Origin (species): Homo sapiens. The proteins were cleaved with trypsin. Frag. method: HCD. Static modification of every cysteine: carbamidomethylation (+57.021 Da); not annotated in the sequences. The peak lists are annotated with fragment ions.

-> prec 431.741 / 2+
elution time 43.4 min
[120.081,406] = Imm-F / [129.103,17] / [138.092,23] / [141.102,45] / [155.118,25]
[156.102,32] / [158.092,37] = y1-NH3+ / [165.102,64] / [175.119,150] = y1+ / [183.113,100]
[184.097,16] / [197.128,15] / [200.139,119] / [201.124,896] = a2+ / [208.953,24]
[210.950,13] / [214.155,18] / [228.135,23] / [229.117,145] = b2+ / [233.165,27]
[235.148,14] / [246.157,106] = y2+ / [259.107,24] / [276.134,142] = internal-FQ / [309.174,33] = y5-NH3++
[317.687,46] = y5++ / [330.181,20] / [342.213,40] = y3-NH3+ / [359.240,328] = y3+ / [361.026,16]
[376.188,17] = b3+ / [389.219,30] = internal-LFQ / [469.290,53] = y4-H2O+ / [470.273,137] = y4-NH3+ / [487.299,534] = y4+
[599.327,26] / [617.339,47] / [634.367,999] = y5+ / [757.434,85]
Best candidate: N(deam)LFQLAR [secure]
Formula: C39H63N11O11
Intensity explained: 84%
Protein's organism: Homo sapiens